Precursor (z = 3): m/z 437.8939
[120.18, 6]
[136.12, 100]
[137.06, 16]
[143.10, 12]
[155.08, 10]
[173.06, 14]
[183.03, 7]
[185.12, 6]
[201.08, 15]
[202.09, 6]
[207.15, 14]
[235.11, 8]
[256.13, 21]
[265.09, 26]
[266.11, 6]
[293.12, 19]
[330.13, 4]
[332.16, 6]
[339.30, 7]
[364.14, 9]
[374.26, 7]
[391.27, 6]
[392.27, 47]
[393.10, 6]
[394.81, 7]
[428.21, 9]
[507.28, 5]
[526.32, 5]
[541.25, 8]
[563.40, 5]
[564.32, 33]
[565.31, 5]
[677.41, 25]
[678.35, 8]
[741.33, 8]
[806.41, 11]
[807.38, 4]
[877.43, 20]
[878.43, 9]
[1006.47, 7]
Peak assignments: 155.08 [y1 +K(+8.01)]; 392.27 [y3 +AR(+10.01)]; 507.28 [y4 +D]; 564.32 [y5 +G]; 677.41 [y6 +L]; 339.30 [y6^2+]; 806.41 [y7 +E]; 877.43 [y8 +A]; 293.12 [y8^3+]; 1006.47 [y9 +E]; 143.10 [b2 +AA]; 374.26 [y3-H2O]; 136.12 [imm. Y]; 393.10 [y3 isotope]; 565.31 [y5 isotope]; 678.35 [y6 isotope]; 807.38 [y7 isotope]; 878.43 [y8 isotope]
Peptide candidates:
1. AAYEAELGDAR(+10.01)K(+8.01), probability 0.99
Calculated monoisotopic mass: 1310.6585 Da
Explained intensity: 61%
Source protein: Prelamin-A/C (LMNA, P02545)
Taxon: Homo sapiens
Order not fixed by the main ion series: A10-R11

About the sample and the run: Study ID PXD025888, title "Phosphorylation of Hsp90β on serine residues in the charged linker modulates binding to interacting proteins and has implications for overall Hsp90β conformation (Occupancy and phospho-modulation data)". Sample species: Homo sapiens. Acquired on Orbitrap Fusion. Fragments were measured at unit resolution, so match them within 0.5 m/z.